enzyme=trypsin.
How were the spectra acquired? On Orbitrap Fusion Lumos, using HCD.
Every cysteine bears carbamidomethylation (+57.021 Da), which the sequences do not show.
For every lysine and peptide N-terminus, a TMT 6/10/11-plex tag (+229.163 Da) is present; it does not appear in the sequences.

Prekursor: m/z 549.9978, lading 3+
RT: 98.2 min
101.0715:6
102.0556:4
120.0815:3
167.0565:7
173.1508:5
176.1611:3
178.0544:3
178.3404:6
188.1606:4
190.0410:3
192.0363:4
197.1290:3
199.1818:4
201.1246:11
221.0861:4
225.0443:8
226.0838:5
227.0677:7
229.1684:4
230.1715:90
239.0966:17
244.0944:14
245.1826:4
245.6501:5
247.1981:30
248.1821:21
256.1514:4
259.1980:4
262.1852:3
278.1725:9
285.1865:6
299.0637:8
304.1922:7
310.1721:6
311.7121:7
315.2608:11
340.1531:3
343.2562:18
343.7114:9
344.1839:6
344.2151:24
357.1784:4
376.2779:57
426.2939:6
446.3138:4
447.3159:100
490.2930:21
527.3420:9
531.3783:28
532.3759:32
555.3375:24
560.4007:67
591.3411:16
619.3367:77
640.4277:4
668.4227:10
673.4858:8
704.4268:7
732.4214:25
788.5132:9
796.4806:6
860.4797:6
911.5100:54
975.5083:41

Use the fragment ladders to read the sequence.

Precursor at m/z 549.9978 and 3+, hence neutral mass 1646.972 Da.

For the y series, read from the C-terminus and start from water plus a proton (19.018):
y1 376.2779: +357.2601 = K(+229.16)
y2 447.3159: +71.0380 = A
y3 560.4007: +113.0848 = L/I
y4 673.4858: +113.0851 = L/I
y5 788.5132: +115.0274 = D
MH+ exceeds the last y ion by 859.47, corresponding to an unassigned stretch

In the b series, reading runs from the N-terminus and begins at a proton (1.007):
b1 343.2562: +342.2489 = L/I with the terminal +229.16
b2 490.2930: +147.0368 = M(+15.99)
b3 619.3367: +129.0437 = E
b4 732.4214: +113.0847 = L/I
b5 860.4797: +128.0583 = Q
b6 975.5083: +115.0286 = D

Assigned peptide IM(ox)ELQDILAK, theoretical mass 1646.968 Da. The mass differences alone cannot distinguish L from I.

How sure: 99%
Fragment matches:
101.0715,immonium Q
102.0556,immonium E
230.1715,intact tag
244.0944,int QD
315.2608,a1
343.2562,b1
357.1784,int LQD
376.2779,y1
426.2939,b2-CH4SO
447.3159,y2
490.2930,b2
555.3375,b3-CH4SO
560.4007,y3
591.3411,a3
619.3367,b3
668.4227,b4-CH4SO
673.4858,y4
704.4268,a4
732.4214,b4
788.5132,y5
796.4806,b5-CH4SO
860.4797,b5
911.5100,b6-CH4SO
975.5083,b6